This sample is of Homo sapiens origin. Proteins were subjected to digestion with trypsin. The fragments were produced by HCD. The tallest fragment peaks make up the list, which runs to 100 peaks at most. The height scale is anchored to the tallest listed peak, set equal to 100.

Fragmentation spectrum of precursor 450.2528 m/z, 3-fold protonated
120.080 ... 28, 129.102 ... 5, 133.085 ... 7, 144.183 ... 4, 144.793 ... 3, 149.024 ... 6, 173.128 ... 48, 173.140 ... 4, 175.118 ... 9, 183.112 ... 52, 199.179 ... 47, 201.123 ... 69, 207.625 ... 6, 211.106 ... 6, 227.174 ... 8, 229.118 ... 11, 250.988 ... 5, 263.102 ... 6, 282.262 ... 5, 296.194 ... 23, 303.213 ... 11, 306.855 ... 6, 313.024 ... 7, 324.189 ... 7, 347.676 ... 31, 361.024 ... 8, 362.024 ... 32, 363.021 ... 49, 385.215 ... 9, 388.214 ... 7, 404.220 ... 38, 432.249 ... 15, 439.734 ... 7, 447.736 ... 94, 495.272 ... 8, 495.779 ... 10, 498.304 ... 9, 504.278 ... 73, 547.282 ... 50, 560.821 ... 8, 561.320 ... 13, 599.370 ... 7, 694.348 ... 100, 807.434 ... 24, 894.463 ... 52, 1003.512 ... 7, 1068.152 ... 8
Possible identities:
  EVLLSLFDEKR (confidence 0.99)
Theoretical neutral mass: 1347.7398 Da | Error: -2.4 ppm | Share of listed intensity explained: 66% | Protein match: Tryptophan 2,3-dioxygenase (TDO2, P48775) | Position in protein: 262-272 | Species: Homo sapiens | Measured neutral mass: 1347.737 Da | Residues whose order the peaks leave open: E1-V2, D8-E9
Peak labels: {"immonium F": 120.080, "y(1)": 175.118, "int. LL-CO": 199.179, "a(2)": 201.123, "y(3)-H2O(2+)": 207.625, "b(2)-H2O": 211.106, "int. LL": 227.174, "b(2)": 229.118, "int. FD": 263.102, "y(2)": 303.213, "b(3)-H2O": 324.189, "y(5)(2+)": 347.676, "y(6)(2+)": 404.220, "y(7)(2+)": 447.736, "y(8)-H2O(2+)": 495.272, "y(8)(2+)": 504.278, "y(4)": 547.282, "y(9)(2+)": 560.821, "y(5)": 694.348, "y(6)": 807.434, "y(7)": 894.463}